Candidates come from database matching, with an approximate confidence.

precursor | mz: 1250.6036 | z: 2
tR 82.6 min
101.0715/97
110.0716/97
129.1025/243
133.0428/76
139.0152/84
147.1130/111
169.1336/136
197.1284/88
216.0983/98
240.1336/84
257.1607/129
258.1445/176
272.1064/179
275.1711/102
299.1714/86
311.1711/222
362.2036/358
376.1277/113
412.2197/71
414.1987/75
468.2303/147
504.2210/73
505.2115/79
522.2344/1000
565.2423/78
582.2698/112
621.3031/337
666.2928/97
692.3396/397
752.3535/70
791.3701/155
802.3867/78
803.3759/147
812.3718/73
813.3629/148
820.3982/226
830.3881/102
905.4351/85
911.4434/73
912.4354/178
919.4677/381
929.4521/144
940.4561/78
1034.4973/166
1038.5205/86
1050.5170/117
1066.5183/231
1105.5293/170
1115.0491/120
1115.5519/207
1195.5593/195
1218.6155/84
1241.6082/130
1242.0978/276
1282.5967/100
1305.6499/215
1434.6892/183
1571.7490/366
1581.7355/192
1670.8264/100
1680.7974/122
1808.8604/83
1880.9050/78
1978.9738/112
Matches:
* C(pyrocam)KPVNTFVHESLADVQAVC(cam)SQK, probability 75%
* something unlisted, probability 25%
Precursor neutral mass: 2499.193 Da
Matched peaks: imm Q (101.07) | imm H (110.07) | y1-H2O (129.10) | imm C(cam) (133.04) | y1 (147.11) | internal PV-CO (169.13) | internal PV (197.13) | internal NT (216.10) | y2-H2O (257.16) | y2-NH3 (258.14) | b2 (272.11) | y2 (275.17) | internal VQA (299.17) | internal PVN (311.17) | y3 (362.20) | internal C(cam)SQ (376.13) | internal PVNT (412.22) | internal ADVQ (414.20) | b4 (468.23) | y4-H2O (504.22) | y4-NH3 (505.21) | y4 (522.23) | b5-NH3 (565.24) | b5 (582.27) | y5 (621.30) | b6-NH3 (666.29) | y6 (692.34) | b14++ (791.37) | y7-H2O (802.39) | y7-NH3 (803.38) | b7-H2O (812.37) | b7-NH3 (813.36) | y7 (820.40) | b7 (830.39) | b8-H2O (911.44) | b8-NH3 (912.44) | y8 (919.47) | b8 (929.45) | b17++ (940.46) | y9 (1034.50) | a9 (1038.52) | b9 (1066.52) | y10 (1105.53) | y20++ (1115.05) | y20++ isotope (1115.55) | b10 (1195.56) | y11 (1218.62) | prec-H2O++ (1241.61) | prec-NH3++ (1242.10) | b11 (1282.60) | y12 (1305.65) | y13 (1434.69) | y14 (1571.75) | b14 (1581.74) | y15 (1670.83) | b15 (1680.80) | b16 (1808.86) | b18 (1978.97)

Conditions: Species in the dataset: Escherichia coli and Homo sapiens. Sample details: strain: HEK-293; material: cells; method: Q Exactive, data-dependent HCD, unlabeled. Digestion of the proteins employed trypsin. The fragmentation method was HCD.